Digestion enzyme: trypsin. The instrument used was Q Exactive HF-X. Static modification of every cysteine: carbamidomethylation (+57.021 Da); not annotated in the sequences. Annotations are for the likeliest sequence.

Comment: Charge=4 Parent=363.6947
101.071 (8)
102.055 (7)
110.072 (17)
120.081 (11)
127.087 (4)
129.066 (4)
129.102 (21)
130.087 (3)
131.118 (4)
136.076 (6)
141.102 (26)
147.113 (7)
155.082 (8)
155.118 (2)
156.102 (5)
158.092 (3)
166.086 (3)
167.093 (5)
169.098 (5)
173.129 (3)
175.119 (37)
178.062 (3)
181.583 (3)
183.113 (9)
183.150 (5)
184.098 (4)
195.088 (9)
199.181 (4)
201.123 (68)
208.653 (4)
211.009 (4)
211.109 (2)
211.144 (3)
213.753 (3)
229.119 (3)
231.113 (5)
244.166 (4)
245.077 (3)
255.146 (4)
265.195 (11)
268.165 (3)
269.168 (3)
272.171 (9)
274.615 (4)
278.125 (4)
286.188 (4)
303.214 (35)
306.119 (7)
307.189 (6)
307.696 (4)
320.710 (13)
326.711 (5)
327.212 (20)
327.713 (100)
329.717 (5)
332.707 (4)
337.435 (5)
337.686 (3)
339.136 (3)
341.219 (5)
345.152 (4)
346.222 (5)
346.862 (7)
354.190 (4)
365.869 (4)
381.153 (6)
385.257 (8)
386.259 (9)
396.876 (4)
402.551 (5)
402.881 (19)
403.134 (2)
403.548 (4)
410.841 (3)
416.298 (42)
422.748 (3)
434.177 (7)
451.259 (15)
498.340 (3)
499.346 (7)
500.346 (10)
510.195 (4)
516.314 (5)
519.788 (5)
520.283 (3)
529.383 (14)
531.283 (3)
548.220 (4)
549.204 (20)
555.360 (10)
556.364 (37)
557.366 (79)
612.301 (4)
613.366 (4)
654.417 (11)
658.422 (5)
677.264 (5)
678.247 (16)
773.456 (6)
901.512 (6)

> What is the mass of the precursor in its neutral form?
Computed: 1450.750 Da. Method: (m/z − 1.00728) × 4.

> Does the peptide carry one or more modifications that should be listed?
No, nothing to report.

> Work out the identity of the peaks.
{"imm. Q": 101.071, "imm. E": 102.055, "imm. H": 110.072, "y1-NH3": 158.092, "y1": 175.119, "a2": 201.123, "y3^2": 208.653, "b2-H2O": 211.109, "b2": 229.119, "y4^2": 265.195, "y2-NH3": 286.188, "y2": 303.214, "y5-H2O^2": 320.710, "y5^2": 329.717, "y9^3": 346.862, "y10^3": 365.869, "internal-HGAD": 381.153, "y3": 416.298, "y7^2": 422.748, "y8^2": 451.259, "y9^2": 519.788, "y4": 529.383, "y5": 658.422, "y6": 773.456, "y8": 901.512}

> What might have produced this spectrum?
DLQGHGADELIKR
Confidence: 99%

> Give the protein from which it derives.
Arp2/3 complex 34 kDa subunit (DPMN_062582, A0A9D4C9Z3, Dreissena polymorpha), residues 66 to 78.

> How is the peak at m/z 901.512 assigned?
What appears at m/z 901.512 is y8, namely the last 8 residues (GADELIKR), charge 1+.

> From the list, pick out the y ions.
y1, y2, y3, y4, y5, y6, y7, y8, y9 and y10.